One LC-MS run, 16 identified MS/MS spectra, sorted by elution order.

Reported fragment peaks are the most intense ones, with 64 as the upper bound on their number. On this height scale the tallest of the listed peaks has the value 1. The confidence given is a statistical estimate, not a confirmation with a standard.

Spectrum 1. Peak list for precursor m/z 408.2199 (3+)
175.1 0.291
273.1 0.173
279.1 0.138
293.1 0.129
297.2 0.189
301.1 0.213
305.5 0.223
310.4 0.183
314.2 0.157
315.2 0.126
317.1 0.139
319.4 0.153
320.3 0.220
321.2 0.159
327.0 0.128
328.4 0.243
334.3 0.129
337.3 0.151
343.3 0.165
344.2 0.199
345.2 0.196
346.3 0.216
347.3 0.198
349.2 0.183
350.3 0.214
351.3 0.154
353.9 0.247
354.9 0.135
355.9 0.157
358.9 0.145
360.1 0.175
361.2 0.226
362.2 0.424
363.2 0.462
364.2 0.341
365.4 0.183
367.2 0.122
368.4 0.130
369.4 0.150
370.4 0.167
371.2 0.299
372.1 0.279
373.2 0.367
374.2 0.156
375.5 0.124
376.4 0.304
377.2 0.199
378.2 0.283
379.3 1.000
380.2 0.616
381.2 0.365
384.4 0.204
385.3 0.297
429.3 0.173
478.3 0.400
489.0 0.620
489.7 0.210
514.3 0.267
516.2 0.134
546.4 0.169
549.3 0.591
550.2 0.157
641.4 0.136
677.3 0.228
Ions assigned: y3 (379.3), y4 (478.3), y5 (549.3), b5 (429.3), b6 (516.2), b9^2+ (373.2), y5 iso1 (550.2)
Sequence: KAASASSAAVTMK
Chance of being right: 98%
Modifications: none
Share of listed intensity explained: 18%
Protein match: Present in the outer mitochondrial membrane proteome 22 (C4B63_9g383, A0A2V2VUD0)
Precursor neutral mass: 1221.638 Da

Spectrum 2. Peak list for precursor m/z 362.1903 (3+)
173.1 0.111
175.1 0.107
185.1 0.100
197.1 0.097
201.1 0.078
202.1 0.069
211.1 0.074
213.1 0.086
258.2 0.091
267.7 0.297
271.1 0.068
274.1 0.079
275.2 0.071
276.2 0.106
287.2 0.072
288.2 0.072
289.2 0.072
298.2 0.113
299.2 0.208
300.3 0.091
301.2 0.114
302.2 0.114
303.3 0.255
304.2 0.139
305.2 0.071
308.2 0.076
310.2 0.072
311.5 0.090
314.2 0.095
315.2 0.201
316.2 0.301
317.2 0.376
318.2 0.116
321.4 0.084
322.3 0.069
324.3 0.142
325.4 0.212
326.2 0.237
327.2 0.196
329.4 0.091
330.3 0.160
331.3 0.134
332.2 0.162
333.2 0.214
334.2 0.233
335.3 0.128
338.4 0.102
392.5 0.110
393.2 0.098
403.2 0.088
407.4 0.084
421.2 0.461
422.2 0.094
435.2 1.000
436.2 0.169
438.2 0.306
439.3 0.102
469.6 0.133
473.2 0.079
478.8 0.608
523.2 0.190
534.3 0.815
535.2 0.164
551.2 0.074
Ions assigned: y1 (175.1), y3 (435.2), y4 (534.3), y5^2+ (324.3), y8^2+ (478.8), b3 (301.2), b4 (438.2), b5 (551.2), b5^2+ (276.2), y2-NH3 (287.2), y3 iso1 (436.2), b4 iso1 (439.3), y4 iso1 (535.2)
Sequence: KGDHLVMER
Chance of being right: 99%
Modifications: none
Share of listed intensity explained: 35%
Protein match: Heat shock protein DNAJ (TCDM_08977, V5BFK5)
Precursor neutral mass: 1083.549 Da

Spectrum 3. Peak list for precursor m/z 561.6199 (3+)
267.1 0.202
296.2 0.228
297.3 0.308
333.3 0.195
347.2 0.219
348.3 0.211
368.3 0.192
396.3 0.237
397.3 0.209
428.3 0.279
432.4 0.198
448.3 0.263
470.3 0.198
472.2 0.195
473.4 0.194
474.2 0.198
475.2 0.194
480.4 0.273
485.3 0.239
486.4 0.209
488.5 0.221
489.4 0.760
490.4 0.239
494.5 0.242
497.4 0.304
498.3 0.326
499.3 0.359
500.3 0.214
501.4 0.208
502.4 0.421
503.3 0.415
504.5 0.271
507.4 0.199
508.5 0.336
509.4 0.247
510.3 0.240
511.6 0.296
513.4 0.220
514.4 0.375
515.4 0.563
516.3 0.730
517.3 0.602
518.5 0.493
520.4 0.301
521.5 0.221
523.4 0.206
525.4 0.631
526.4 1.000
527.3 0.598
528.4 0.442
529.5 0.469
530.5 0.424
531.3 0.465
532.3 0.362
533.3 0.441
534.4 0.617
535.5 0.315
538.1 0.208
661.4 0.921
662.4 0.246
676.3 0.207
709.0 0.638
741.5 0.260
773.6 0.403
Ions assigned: y3 (333.3), y4 (432.4), y5 (489.4), y7 (661.4), y10^2+ (502.4), y14^2+ (709.0), y15^2+ (773.6), b2 (267.1), b3 (368.3), y5 iso1 (490.4)
Sequence: HETSKPNEVTAGVGTR
Chance of being right: 99%
Modifications: none
Share of listed intensity explained: 19%
Protein match: glutamine synthetase (TCDM_13663, V5CHQ8)
Precursor neutral mass: 1681.838 Da

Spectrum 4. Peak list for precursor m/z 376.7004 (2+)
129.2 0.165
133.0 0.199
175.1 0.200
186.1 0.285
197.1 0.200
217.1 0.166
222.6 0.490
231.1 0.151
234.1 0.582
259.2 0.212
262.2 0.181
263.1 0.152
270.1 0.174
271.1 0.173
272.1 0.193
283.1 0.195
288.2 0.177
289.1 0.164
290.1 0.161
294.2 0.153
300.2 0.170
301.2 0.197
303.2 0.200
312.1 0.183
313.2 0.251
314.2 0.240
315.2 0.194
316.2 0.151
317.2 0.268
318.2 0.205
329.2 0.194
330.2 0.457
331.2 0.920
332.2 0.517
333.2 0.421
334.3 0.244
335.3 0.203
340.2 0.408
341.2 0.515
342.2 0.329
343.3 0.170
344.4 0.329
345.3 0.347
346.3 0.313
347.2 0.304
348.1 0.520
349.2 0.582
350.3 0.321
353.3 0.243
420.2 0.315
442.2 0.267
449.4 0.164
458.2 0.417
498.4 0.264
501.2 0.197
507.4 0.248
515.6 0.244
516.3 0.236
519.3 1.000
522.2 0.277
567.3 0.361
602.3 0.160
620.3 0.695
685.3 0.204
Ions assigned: y1 (133.0), y2 (234.1), y5 (567.3), y6^2+ (348.1), b2 (186.1), b4 (420.2), b5 (519.3), b6 (620.3), y2-NH3 (217.1), b6-H2O (602.3)
Sequence: GKSFVTN
Chance of being right: 95%
Modifications: none
Share of listed intensity explained: 23%
Protein match: Malate dehydrogenase (TCDM_04026, V5BHN5)
Precursor neutral mass: 751.386 Da

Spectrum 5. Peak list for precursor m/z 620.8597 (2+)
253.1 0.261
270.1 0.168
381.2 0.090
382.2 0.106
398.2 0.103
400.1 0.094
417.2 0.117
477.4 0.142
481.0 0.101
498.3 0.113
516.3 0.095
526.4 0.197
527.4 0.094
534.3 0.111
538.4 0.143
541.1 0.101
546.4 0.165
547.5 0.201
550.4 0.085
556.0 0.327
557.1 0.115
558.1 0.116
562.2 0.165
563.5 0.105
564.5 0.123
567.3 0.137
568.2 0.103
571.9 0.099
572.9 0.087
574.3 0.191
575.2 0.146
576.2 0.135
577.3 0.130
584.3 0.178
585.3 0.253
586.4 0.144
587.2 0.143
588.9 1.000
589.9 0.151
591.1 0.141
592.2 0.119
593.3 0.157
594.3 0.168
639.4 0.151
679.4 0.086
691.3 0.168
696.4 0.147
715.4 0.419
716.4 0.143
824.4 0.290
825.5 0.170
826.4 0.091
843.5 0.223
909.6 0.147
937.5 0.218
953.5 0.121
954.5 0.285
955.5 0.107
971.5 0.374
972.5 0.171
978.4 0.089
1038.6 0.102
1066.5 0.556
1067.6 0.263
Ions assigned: y3 (417.2), y6 (715.4), y7 (843.5), y8 (971.5), b2 (270.1), b3 (398.2), b4 (526.4), b5 (639.4), b6 (696.4), b7 (824.4), b8 (937.5), b9 (1066.5), y3-NH3 (400.1), y5-H2O (584.3), y8-NH3 (954.5), b2-NH3 (253.1), b3-NH3 (381.2), b6-NH3 (679.4), a4 (498.3), y6 iso1 (716.4), b7 iso1 (825.5), y8-NH3 iso1 (955.5), y8 iso1 (972.5), b9 iso1 (1067.6)
Sequence: LRQQLGQLER
Chance of being right: 99%
Modifications: none
Share of listed intensity explained: 44%
Protein match: Flagellar attachment zone protein 1 conserved domain-containing protein (TCDM_05004, V5AZQ0)
Precursor neutral mass: 1239.705 Da

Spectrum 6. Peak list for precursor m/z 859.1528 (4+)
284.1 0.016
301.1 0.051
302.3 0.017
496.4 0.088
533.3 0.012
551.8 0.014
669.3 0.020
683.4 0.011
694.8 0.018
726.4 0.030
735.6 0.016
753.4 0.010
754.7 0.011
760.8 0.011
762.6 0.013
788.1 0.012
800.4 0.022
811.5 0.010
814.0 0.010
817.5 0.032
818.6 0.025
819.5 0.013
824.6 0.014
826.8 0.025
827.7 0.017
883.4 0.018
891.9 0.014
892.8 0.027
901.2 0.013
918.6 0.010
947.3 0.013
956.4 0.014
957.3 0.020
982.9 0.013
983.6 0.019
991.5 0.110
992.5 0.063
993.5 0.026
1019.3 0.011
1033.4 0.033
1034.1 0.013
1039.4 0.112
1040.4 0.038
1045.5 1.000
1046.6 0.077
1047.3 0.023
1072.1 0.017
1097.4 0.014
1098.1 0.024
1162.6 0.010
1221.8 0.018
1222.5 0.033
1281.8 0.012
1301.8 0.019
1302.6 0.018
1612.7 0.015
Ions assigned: y6 (669.3), y9 (991.5), y9^2+ (496.4), y29^3+ (1045.5), b2 (301.1), b6 (726.4), y15-H2O^2+ (817.5), y29-H2O^3+ (1039.4), y9 iso1 (992.5)
Sequence: YHPAEKEQQEGTAEALEATETEPPQHGSNVR
Chance of being right: 90%
Modifications: none
Share of listed intensity explained: 64%
Protein match: Uncharacterized protein (TCDM_08375, V5ASD7)
Precursor neutral mass: 3432.582 Da

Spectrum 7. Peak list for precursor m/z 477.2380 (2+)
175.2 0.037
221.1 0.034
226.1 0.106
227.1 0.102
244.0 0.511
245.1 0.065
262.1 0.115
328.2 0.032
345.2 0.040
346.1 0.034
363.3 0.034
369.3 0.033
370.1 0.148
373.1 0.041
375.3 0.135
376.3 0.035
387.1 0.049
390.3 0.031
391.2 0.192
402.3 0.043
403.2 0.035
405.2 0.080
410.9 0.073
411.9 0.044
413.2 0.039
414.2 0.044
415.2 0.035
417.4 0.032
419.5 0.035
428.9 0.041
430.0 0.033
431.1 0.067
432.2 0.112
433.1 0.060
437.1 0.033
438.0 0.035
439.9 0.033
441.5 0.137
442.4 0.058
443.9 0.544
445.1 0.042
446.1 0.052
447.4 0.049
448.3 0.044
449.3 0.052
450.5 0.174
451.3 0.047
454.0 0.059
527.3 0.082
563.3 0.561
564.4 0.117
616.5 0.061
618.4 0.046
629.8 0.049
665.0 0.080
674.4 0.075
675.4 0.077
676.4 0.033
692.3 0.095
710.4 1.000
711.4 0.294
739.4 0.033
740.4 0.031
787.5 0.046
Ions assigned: y1 (175.2), y2 (262.1), y3 (375.3), y5 (563.3), y6 (710.4), b2 (244.0), b3 (391.2), b6 (692.3), b2-H2O (226.1), b3-H2O (373.1), b6-H2O (674.4), y3 iso1 (376.3), y5 iso1 (564.4), y6 iso1 (711.4)
Sequence: DQFSTLSR
Chance of being right: 99%
Modifications: none
Share of listed intensity explained: 50%
Protein match: Uncharacterized protein (TCDM_10416, V5BC23)
Precursor neutral mass: 952.461 Da

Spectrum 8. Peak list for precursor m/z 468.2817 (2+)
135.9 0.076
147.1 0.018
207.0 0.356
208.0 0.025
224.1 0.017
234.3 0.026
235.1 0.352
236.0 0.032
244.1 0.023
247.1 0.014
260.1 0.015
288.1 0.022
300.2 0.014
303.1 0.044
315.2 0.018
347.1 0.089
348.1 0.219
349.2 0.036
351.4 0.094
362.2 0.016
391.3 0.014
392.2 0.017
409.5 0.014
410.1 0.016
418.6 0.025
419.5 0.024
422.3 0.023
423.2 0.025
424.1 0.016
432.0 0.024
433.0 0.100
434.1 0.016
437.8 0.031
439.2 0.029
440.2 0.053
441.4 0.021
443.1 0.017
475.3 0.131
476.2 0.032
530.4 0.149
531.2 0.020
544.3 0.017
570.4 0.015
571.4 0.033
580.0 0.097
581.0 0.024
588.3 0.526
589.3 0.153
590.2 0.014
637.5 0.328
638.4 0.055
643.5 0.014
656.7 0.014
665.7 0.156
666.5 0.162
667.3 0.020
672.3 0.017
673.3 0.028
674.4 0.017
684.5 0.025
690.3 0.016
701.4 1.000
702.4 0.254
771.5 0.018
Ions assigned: y3 (347.1), y4 (475.3), y5 (588.3), y6 (701.4), y6^2+ (351.4), y7^2+ (433.0), b2 (235.1), b3 (348.1), b5 (589.3), b6-NH3 (673.3), a2 (207.0), immonium Y (135.9), y4 iso1 (476.2), b5 iso1 (590.2), y6 iso1 (702.4)
Sequence: AYLLQTVK
Chance of being right: 99%
Modifications: none
Share of listed intensity explained: 64%
Protein match: Uncharacterized protein (TCDM_08956, V5BFM4)
Precursor neutral mass: 934.549 Da

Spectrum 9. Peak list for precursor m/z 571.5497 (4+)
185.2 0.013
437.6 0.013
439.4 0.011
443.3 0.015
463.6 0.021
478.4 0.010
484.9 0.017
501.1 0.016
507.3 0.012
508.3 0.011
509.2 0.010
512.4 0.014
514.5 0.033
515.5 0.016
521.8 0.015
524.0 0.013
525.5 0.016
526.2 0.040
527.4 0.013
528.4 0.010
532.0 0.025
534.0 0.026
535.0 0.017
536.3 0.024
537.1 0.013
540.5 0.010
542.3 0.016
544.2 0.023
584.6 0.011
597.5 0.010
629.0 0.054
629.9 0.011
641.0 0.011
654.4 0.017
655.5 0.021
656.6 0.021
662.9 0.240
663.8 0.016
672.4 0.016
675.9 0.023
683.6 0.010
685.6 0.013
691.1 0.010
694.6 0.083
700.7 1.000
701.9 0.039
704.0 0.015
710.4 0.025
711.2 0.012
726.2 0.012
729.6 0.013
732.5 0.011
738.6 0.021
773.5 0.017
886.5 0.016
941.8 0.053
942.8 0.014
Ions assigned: y11^2+ (655.5), y16^3+ (629.0), y17^3+ (662.9), y18^3+ (700.7), b5 (514.5), b10^2+ (536.3), b13^2+ (738.6), y18-H2O^3+ or y6-NH3 (694.6)
Sequence: ALLTDAFQNPEFKPHLNEAK
Chance of being right: 90%
Modifications: none
Share of listed intensity explained: 65%
Protein match: Xaa-Pro dipeptidase (TCDM_03358, V5B3T7)
Precursor neutral mass: 2282.170 Da

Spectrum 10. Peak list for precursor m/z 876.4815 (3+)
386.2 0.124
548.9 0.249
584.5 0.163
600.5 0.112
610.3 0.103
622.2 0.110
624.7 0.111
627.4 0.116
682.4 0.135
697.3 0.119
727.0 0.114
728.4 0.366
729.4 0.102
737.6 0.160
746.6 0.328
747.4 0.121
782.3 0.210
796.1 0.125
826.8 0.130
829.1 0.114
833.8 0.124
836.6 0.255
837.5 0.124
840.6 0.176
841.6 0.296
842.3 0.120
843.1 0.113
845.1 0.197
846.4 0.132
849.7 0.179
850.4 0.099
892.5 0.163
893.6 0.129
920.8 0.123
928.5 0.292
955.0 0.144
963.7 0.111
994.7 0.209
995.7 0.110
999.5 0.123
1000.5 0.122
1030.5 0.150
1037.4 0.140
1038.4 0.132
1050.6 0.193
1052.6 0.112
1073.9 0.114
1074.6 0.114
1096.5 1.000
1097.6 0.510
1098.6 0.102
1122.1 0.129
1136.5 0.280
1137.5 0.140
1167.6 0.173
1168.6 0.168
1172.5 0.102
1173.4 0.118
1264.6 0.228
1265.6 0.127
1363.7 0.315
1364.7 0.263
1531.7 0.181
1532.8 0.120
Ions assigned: y3 (386.2), y5 (627.4), y6 (728.4), y8 (928.5), y9 (999.5), y10 (1096.5), y10^2+ (548.9), y11 (1167.6), y11^2+ (584.5), y13 (1363.7), y13^2+ (682.4), y14^2+ (746.6), y15^2+ (796.1), y18^2+ (994.7), y20^2+ (1073.9), y22^2+ (1172.5), b10 (1037.4), b11 (1136.5), b12 (1264.6), b15 (1531.7), b17^2+ (850.4), b22^2+ (1122.1), y5-NH3 (610.3), b7-H2O (622.2), y7 or b17-H2O^2+ (841.6), y6 iso1 (729.4), y10 iso1 (1097.6), b11 iso1 (1137.5), b12 iso1 (1265.6), y13 iso1 (1364.7), b15 iso1 (1532.8)
Sequence: (-17.03)-QATPTSAFLHVKPVAPASLTQLPNR
Chance of being right: 99%
Modifications: cyclisation to pyroglutamate on the N-terminus
Share of listed intensity explained: 60%
Protein match: Nucleoporin (TCDM_01956, V5DP62)
Precursor neutral mass: 2626.423 Da

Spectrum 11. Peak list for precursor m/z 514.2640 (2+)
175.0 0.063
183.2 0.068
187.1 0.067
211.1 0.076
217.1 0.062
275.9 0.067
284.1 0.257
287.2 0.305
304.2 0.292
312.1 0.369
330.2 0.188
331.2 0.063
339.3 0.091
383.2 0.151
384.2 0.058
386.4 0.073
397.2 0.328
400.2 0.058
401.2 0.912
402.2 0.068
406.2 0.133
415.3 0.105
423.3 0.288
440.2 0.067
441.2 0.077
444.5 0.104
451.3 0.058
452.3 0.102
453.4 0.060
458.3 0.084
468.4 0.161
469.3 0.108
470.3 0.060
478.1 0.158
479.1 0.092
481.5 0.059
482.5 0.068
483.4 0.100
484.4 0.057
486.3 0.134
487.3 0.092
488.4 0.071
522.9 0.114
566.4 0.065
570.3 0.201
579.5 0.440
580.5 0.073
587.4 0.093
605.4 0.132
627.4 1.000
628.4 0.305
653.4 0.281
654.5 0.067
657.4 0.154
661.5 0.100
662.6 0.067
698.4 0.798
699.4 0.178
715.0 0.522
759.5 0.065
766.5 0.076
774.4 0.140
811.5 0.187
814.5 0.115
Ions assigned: y1 (175.0), y3 (423.3), y4 (570.3), y5 (627.4), y6 (698.4), y7 (811.5), b2 (217.1), b3 (330.2), b4 (401.2), b5 (458.3), b6 (605.4), b3-H2O (312.1), b4-H2O (383.2), b5-H2O (440.2), y7^2+ or y3-NH3 (406.2), b4 iso1 (402.2), y5 iso1 (628.4), y6 iso1 (699.4)
Sequence: DTLAGFFTR
Chance of being right: 99%
Modifications: none
Share of listed intensity explained: 47%
Protein match: glucose-6-phosphate dehydrogenase (NADP(+)) (TCDM_11676, V5AJF7)
Precursor neutral mass: 1026.513 Da

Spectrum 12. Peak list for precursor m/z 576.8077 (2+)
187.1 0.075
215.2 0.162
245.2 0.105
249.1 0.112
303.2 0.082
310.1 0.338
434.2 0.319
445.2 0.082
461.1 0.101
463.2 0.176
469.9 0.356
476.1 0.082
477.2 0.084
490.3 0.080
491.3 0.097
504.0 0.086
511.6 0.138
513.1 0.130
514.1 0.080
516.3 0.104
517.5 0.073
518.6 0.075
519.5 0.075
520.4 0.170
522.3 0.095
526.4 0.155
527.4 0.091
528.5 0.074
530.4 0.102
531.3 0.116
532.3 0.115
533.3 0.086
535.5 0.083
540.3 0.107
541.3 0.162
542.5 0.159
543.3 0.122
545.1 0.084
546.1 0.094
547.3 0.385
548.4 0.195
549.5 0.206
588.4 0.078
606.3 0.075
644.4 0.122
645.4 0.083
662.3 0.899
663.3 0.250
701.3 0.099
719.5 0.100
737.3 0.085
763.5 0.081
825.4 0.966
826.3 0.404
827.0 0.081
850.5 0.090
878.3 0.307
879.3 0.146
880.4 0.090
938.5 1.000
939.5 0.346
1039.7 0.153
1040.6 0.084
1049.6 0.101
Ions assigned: y2 (303.2), y3 (434.2), y4 (547.3), y5 (662.3), y6 (825.4), y7 (938.5), y7^2+ (469.9), y8 (1039.7), y8^2+ (520.4), b2 (215.2), b4 (491.3), b5 (606.3), b6 (719.5), b7 (850.5), b5-H2O (588.4), b6-H2O (701.3), a2 (187.1), y5 iso1 (663.3), y6 iso1 (826.3), y7 iso1 (939.5), y8 iso1 (1040.6)
Sequence: ITLYDLMQR
Chance of being right: 99%
Modifications: none
Share of listed intensity explained: 55%
Protein match: Multifunctional fusion protein (TCDM_06752, V5BG46)
Precursor neutral mass: 1151.601 Da

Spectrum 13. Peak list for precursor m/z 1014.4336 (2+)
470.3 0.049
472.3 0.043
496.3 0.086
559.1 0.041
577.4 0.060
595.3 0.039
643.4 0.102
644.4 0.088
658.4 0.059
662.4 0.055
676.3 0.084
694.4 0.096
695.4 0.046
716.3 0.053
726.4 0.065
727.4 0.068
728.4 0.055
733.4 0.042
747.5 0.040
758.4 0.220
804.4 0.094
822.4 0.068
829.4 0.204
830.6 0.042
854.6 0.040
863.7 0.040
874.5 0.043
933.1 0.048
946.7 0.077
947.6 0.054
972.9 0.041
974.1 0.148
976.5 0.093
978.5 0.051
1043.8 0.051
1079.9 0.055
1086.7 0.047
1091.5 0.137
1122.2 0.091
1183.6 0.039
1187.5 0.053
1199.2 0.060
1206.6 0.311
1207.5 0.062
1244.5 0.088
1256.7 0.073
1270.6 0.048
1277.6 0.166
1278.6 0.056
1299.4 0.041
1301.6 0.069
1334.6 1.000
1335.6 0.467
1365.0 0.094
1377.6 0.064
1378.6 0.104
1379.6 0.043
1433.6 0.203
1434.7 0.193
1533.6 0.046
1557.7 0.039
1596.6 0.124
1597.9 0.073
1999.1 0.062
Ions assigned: y4 (496.3), y5 (643.4), y6 (758.4), y7 (829.4), y8 (976.5), y9 (1091.5), y10 (1206.6), y11 (1277.6), y12 (1334.6), y13 (1433.6), y14 (1596.6), b6 (595.3), b7 (694.4), b9 (822.4), b13 (1270.6), b6-H2O (577.4), b7-H2O (676.3), b8-H2O (733.4), b9-H2O (804.4), b7 iso1 (695.4), y7 iso1 (830.6), y10 iso1 (1207.5), y11 iso1 (1278.6), y12 iso1 (1335.6), y13 iso1 (1434.7)
Sequence: SDASAYVGADDFADFSSFR
Chance of being right: 99%
Modifications: none
Share of listed intensity explained: 63%
Protein match: Short chain dehydrogenase/reductase (TCDM_07217, V5BAF4)
Precursor neutral mass: 2026.853 Da

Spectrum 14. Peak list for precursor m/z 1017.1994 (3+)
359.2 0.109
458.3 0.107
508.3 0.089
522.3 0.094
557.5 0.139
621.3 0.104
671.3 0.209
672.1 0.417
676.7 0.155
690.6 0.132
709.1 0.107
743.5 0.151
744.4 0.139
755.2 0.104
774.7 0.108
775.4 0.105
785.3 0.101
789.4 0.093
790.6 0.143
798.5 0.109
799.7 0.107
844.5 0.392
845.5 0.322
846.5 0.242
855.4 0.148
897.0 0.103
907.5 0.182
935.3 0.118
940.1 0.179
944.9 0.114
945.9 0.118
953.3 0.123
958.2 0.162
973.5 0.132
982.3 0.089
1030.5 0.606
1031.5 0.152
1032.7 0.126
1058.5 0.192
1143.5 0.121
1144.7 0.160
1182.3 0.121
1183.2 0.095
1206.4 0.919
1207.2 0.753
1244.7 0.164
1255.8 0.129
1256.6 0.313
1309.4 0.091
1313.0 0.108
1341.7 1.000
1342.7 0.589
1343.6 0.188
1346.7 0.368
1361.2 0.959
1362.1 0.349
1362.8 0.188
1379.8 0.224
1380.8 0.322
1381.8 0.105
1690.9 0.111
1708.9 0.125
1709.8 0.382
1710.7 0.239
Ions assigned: y3 (359.2), y4 (458.3), y5 (557.5), y7 (743.5), y8 (844.5), y9 (1030.5), y10 (1143.5), y11 (1244.7), y12 (1341.7), y12^2+ (671.3), y15^2+ (785.3), y22^2+ (1206.4), y23^2+ (1255.8), y25^2+ (1361.2), b15^2+ (798.5), b16 (1708.9), b16^2+ (855.4), b25^2+ (1346.7), b5-H2O (522.3), b6-H2O (621.3), b15-H2O^2+ (789.4), b16-H2O (1690.9), b18-H2O^2+ (944.9), b26-H2O^2+ (1380.8), y17^2+ or y25^3+ (907.5), y9 iso1 (1031.5), y12 iso1 (1342.7)
Sequence: ESIPIVPTVHYNMGGIPTLWTGEVVSPR
Chance of being right: 99%
Modifications: none
Share of listed intensity explained: 53%
Protein match: Succinate dehydrogenase [ubiquinone] flavoprotein subunit, mitochondrial (TCDM_06962, V5BFJ9)
Precursor neutral mass: 3048.576 Da

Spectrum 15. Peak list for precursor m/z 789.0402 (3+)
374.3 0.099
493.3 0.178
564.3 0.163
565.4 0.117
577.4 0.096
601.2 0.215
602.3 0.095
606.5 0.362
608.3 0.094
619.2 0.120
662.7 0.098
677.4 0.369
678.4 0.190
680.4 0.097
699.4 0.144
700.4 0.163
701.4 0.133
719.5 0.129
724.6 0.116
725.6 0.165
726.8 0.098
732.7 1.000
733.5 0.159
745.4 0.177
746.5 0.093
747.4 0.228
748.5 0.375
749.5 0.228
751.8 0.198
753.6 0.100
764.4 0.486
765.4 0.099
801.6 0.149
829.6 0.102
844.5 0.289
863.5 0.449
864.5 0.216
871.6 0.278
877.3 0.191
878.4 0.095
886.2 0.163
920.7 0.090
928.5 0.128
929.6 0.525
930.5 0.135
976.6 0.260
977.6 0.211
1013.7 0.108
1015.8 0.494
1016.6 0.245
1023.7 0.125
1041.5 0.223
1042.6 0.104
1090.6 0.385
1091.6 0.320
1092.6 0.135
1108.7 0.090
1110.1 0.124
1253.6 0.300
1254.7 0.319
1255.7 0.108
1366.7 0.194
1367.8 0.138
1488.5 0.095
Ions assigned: y4 (493.3), y5 (606.5), y6 (677.4), y7 (764.4), y10 (1108.7), y11^2+ (619.2), y13^2+ (719.5), y16^2+ (886.2), y17^2+ (929.6), y19^2+ (1015.8), b9 (928.5), b10 (1041.5), b15^2+ (801.6), b21^2+ (1110.1), y10-H2O (1090.6), y17-H2O^2+ (920.7), b13-H2O^2+ (700.4), b17-H2O^2+ (871.6), b8-H2O or y7-NH3 (747.4), y6 iso1 (678.4), b10 iso1 (1042.6), y10-H2O iso1 (1091.6)
Sequence: DGYTASGLYISEC(+57.02)ALSALQM(+15.99)AK
Chance of being right: 99%
Modifications: carbamidomethylation on C13 and oxidation on M20
Share of listed intensity explained: 40%
Precursor neutral mass: 2364.099 Da

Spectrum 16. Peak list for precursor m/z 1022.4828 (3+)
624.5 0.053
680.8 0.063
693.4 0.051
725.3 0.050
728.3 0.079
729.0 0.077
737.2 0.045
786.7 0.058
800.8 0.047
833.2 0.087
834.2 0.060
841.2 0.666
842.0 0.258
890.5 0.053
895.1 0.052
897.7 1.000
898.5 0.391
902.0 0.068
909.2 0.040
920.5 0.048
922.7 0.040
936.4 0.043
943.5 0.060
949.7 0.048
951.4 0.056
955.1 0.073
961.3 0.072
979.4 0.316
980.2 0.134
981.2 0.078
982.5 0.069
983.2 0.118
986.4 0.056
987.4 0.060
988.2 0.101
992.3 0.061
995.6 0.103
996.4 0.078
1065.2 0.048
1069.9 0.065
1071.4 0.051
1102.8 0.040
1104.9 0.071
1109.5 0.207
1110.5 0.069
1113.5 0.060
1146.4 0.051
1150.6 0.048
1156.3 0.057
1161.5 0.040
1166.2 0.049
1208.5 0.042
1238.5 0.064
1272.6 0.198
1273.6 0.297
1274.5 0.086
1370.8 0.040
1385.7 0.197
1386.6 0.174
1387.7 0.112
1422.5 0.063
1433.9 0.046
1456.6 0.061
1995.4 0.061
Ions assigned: y5 (624.5), y12^2+ (728.3), y14^2+ (841.2), y15^2+ (897.7), y16^2+ (979.4), b9 (1109.5), b10 (1272.6), b11 (1385.7), b15-H2O^2+ (895.1), b9 iso1 (1110.5), b11 iso1 (1386.6)
Sequence: YNPSEEEFLYLPQPVFLNNFSSM(+15.99)QR
Chance of being right: 90%
Modifications: oxidation on M23
Share of listed intensity explained: 42%
Protein match: Calpain catalytic domain-containing protein (TCDM_09596, V5B9J9)
Precursor neutral mass: 3064.427 Da

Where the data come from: This one is from Trypanosoma cruzi Dm28c. Experimental condition: strain: Dm28c; genotype: wild type. Digestion was done with trypsin. Run on LTQ Orbitrap XL ETD. The fragment scans are low resolution (about ±0.5 m/z).